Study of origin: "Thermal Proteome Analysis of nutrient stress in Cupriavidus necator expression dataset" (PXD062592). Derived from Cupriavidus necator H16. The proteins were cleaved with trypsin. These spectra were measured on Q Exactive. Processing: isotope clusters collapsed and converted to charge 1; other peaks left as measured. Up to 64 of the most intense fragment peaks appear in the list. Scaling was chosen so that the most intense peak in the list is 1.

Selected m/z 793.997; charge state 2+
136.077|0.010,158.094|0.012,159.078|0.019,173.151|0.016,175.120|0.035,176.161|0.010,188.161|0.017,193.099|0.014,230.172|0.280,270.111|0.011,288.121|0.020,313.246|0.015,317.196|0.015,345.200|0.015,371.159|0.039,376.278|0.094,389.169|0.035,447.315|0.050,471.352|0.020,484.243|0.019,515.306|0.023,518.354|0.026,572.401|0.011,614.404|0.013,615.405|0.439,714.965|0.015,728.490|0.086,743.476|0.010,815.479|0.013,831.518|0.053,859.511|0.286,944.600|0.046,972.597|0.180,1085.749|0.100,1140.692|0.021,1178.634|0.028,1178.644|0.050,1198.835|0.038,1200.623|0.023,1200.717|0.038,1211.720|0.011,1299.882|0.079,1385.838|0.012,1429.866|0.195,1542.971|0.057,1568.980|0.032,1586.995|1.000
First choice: TGETIK[+229.1629]IPAAK[+229.1629]
Confidence: near certain, 99%
Mods: a TMT 6/10/11-plex tag on K6 and a TMT 6/10/11-plex tag on K11; Formula: C66[13C]8H129N15[15N]2O20; Calculated mass: 1585.9809 Da; Backbone bonds with an ion: 10 of 10; Protein: DNA-binding protein HU family (hupB3, Q0K1U9); Residues: 65-75; Species: Cupriavidus necator; Observed mass: 1585.979 Da; Order not shown by the fragments: none
Ion assignments:
136.077|0.010 "?",158.094|0.012 "?",159.078|0.019 "b2",173.151|0.016 "?",175.120|0.035 "?",176.161|0.010 "?",188.161|0.017 "?",193.099|0.014 "?",230.172|0.280 "cleaved tag",270.111|0.011 "b3-H2O",288.121|0.020 "b3",313.246|0.015 "?",317.196|0.015 "?",345.200|0.015 "?",371.159|0.039 "b4-H2O",376.278|0.094 "y1",389.169|0.035 "b4",447.315|0.050 "y2",471.352|0.020 "int. IK[+229.1629]",484.243|0.019 "b5-H2O",515.306|0.023 "?",518.354|0.026 "y3",572.401|0.011 "int. TIK[+229.1629]",614.404|0.013 "?",615.405|0.439 "y4",714.965|0.015 "y9^2",728.490|0.086 "y5",743.476|0.010 "y10^2",815.479|0.013 "?",831.518|0.053 "a6",859.511|0.286 "b6",944.600|0.046 "a7",972.597|0.180 "b7",1085.749|0.100 "y6",1140.692|0.021 "b9",1178.634|0.028 "?",1178.644|0.050 "?",1198.835|0.038 "y7",1200.623|0.023 "?",1200.717|0.038 "?",1211.720|0.011 "b10",1299.882|0.079 "y8",1385.838|0.012 "?",1429.866|0.195 "?",1542.971|0.057 "?",1568.980|0.032 "?",1586.995|1.000 "parent"